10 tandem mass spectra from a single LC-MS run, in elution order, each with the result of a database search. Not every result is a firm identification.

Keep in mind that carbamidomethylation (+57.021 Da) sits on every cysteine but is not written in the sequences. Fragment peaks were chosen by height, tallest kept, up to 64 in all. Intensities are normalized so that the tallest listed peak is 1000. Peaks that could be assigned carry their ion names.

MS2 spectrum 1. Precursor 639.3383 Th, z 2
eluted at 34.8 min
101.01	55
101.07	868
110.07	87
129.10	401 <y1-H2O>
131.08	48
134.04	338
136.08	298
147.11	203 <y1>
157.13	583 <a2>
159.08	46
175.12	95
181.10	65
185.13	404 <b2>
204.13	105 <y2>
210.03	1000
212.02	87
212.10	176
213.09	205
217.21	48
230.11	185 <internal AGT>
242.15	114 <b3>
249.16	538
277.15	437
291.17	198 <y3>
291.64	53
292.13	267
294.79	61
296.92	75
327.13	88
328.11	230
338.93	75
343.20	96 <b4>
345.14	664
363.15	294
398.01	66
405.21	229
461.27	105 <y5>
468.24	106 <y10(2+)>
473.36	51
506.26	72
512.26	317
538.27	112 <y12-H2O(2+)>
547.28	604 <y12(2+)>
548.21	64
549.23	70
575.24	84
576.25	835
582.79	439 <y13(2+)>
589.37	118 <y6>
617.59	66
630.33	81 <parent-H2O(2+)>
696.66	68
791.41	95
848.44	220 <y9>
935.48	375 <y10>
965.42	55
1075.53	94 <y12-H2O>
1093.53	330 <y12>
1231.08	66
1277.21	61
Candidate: LAGTSGSDKGLSGK
Probability correct: 99%
Precursor mass error: -0.2 ppm
Matched intensity: 37%
Species: Homo sapiens
Measured neutral mass: 1276.662 Da

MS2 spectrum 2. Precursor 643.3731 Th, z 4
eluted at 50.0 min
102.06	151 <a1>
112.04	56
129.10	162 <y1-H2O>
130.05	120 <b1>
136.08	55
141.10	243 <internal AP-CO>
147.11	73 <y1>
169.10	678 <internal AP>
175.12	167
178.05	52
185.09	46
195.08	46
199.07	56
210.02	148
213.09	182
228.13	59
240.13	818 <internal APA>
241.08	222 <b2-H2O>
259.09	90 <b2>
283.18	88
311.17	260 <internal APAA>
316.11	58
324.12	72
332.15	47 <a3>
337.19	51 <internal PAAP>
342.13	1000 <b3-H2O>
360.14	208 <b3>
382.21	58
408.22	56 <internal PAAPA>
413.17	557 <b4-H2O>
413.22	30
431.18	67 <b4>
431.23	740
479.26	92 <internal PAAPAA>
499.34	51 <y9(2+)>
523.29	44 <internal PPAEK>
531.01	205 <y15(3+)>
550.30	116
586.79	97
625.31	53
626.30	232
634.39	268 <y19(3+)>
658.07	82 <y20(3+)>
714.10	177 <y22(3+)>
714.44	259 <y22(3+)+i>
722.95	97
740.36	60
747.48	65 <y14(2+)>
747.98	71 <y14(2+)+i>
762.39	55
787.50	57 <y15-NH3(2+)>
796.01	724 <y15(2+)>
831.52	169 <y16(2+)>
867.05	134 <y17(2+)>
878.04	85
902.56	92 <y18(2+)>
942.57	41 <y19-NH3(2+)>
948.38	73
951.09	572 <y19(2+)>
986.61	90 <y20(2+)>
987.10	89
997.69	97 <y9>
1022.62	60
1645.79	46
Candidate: (ac)-SETAPAAPAAAPPAEKAPVKKKAAKK
Probability correct: 99%
Precursor mass error: +1.6 ppm
Matched intensity: 73%
Species: Homo sapiens
Measured neutral mass: 2569.463 Da

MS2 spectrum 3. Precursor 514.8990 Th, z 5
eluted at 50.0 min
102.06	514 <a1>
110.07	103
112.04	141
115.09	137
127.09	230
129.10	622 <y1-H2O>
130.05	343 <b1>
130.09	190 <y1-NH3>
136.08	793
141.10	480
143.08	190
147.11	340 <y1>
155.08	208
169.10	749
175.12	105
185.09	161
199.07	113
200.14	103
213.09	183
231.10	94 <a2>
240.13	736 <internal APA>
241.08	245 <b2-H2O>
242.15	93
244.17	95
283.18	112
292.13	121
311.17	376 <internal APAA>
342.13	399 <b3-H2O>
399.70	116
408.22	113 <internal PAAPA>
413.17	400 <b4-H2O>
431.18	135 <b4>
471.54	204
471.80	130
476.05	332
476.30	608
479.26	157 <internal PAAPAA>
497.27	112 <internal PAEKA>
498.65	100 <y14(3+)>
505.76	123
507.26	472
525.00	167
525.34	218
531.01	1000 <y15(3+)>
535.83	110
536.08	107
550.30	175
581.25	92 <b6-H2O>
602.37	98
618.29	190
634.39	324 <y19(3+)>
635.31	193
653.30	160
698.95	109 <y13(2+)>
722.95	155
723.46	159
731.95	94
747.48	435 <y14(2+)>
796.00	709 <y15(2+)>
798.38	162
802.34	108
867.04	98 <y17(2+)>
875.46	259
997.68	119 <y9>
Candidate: (ac)-SETAPAAPAAAPPAEKAPVKKKAAKK
Probability correct: 90%
Precursor mass error: -0.2 ppm
Matched intensity: 48%
Species: Homo sapiens
Measured neutral mass: 2569.459 Da

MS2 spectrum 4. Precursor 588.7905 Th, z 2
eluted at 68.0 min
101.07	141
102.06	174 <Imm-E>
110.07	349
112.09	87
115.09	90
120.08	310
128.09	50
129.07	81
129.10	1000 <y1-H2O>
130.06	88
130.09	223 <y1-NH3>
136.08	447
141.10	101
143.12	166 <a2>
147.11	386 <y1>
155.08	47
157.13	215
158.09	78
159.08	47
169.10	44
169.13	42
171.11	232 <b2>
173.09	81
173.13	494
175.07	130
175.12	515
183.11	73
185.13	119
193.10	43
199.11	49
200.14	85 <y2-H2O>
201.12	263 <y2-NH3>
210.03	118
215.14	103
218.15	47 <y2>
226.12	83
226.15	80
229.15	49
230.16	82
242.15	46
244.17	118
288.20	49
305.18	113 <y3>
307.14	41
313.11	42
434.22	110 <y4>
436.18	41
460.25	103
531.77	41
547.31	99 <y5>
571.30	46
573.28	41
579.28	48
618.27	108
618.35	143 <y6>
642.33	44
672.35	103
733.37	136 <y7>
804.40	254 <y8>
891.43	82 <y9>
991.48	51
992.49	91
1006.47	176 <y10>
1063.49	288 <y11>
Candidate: LGN(deam)SADALESAK
Probability correct: 99%
Precursor mass error: -0.5 ppm
Matched intensity: 43%
Species: Homo sapiens
Measured neutral mass: 1175.566 Da

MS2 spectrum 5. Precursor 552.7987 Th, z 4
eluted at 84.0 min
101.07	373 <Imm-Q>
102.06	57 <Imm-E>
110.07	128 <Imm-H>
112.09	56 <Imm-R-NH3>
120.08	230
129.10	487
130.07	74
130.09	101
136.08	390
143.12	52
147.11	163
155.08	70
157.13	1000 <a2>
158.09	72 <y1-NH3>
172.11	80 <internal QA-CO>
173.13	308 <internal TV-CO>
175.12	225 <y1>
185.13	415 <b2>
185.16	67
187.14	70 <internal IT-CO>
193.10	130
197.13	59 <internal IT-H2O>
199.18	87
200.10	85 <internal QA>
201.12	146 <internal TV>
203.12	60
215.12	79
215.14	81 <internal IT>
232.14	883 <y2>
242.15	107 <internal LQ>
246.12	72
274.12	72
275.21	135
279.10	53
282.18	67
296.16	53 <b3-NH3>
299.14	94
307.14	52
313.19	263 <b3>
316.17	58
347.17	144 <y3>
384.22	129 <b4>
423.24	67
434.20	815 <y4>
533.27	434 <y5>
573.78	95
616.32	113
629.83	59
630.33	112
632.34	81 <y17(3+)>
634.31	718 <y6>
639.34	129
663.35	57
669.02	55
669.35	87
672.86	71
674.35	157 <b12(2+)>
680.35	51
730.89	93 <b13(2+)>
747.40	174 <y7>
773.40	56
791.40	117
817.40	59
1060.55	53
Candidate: ALQALQQEHKAEIITVSDGR selected as M+1
Probability correct: 90%
Matched intensity: 66%
Species: Homo sapiens
Measured neutral mass: 2207.166 Da (M+1 peak)

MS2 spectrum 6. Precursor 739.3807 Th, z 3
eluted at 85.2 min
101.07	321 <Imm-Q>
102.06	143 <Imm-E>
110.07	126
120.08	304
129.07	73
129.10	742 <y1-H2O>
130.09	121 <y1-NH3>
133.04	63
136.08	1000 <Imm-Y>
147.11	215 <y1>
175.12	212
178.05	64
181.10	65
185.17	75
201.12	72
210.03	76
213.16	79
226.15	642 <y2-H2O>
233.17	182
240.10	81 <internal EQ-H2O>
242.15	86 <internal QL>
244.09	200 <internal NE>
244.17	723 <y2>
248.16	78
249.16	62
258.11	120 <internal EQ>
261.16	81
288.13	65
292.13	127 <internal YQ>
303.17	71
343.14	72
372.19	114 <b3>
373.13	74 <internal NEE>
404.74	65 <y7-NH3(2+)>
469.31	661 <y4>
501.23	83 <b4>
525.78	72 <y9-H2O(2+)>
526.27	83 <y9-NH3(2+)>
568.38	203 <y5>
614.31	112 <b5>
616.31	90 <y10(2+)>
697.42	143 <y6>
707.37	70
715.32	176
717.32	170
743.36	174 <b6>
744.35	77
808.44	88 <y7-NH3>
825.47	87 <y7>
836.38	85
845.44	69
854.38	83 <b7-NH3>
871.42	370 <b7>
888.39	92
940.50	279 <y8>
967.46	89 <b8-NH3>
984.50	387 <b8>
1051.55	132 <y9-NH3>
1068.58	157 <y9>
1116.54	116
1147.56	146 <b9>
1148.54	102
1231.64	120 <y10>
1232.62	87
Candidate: KNEELEQLYQDQEVPKPK selected as M+1
Probability correct: 90%
Matched intensity: 74%
Species: Homo sapiens
Measured neutral mass: 2215.120 Da (M+1 peak)

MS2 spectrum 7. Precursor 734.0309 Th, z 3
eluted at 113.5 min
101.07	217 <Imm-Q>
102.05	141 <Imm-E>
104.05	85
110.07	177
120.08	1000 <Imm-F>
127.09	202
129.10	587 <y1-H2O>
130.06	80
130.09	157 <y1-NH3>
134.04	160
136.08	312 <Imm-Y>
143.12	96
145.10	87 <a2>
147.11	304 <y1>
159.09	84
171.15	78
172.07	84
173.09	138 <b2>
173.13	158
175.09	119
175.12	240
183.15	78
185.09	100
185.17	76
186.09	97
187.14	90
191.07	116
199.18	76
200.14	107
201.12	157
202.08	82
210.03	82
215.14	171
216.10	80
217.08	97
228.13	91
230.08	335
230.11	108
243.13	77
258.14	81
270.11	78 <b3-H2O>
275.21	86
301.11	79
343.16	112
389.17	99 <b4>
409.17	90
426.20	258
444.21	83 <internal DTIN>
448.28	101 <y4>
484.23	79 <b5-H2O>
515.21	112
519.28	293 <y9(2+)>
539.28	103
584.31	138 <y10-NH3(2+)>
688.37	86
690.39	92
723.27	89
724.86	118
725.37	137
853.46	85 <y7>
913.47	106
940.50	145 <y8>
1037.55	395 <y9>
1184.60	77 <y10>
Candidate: ATDTINSQGQFPSYLETVTK
Probability correct: 90%
Precursor mass error: +0.6 ppm
Matched intensity: 47%
Species: Homo sapiens
Measured neutral mass: 2199.071 Da

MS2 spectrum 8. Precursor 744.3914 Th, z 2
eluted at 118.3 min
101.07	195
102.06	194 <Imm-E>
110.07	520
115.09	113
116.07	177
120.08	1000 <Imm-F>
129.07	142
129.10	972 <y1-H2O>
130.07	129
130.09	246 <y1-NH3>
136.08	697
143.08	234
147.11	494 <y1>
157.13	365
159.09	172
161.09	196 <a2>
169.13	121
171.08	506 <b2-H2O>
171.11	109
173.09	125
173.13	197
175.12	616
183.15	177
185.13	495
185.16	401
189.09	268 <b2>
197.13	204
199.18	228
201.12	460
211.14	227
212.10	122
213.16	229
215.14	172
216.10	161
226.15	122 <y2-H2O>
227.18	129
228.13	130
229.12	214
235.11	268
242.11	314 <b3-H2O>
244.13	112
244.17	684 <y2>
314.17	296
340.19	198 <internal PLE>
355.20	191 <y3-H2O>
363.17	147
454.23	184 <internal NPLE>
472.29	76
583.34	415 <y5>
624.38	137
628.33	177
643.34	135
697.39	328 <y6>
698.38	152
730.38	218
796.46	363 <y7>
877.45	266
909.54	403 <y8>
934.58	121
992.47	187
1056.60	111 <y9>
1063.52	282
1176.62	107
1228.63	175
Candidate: STAGN(deam)FLVNPLEPK
Probability correct: 99%
Precursor mass error: +1.0 ppm
Matched intensity: 42%
Species: Homo sapiens
Measured neutral mass: 1486.768 Da

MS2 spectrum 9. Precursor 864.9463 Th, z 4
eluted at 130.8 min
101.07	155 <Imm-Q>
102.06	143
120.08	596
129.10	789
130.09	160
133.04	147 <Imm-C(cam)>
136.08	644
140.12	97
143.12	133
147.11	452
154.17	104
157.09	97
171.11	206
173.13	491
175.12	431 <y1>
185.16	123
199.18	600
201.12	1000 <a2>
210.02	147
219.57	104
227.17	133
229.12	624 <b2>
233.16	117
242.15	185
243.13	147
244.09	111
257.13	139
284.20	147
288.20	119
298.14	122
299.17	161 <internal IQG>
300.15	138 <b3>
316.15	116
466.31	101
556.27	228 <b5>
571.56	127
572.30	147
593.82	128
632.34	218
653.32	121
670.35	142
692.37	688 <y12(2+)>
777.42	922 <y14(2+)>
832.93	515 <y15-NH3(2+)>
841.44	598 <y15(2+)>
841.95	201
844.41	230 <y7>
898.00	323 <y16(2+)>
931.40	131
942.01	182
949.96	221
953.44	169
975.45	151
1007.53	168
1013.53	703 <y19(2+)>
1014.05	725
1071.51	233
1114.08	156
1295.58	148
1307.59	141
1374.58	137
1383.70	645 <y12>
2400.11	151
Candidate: DIAQQLQATCTSLGSSIQGLPTNVKDQVQQAR selected as M+1
Probability correct: 90%
Matched intensity: 43%
Species: Homo sapiens
Measured neutral mass: 3455.756 Da (M+1 peak)

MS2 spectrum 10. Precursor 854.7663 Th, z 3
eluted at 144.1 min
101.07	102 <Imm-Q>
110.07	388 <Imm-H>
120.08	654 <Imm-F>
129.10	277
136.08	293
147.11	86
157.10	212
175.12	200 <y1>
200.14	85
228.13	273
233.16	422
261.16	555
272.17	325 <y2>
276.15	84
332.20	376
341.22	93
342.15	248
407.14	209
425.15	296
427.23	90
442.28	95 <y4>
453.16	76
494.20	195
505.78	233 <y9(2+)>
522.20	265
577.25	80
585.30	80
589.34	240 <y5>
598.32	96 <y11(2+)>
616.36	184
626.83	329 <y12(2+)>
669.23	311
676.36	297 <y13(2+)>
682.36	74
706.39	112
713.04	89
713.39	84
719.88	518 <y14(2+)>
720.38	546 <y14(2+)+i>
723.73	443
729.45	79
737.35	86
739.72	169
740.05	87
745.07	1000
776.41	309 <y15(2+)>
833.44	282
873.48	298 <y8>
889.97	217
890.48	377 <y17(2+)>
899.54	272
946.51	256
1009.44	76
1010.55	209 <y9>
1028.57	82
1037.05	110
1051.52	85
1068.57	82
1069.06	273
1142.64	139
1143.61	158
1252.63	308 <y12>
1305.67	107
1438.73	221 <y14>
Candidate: CPSPPMIN(deam)LISVGGQHQGVFGLPR
Probability correct: 60%
Next best: CPSPPMINLISVGGQHQGVFGLPR selected as M+1, 30%
Deamidation and a 13C precursor both add about 1 Da.
Species: Homo sapiens
Measured neutral mass: 2561.277 Da

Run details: The sample was sourced from Homo sapiens. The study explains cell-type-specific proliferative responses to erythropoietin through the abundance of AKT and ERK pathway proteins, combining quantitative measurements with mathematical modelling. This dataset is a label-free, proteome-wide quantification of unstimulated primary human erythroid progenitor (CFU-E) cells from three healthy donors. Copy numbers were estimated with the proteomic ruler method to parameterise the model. Sample conditions: strain: primary erythroid progenitor (CFU-E) cells; material: whole cell lysate; clinical group: healthy donor; treatment: unstimulated, growth factor deprived; method: label-free LC-MS/MS, Q Exactive. Enzymatic digestion was performed using trypsin. For these spectra the fragmentation method was HCD.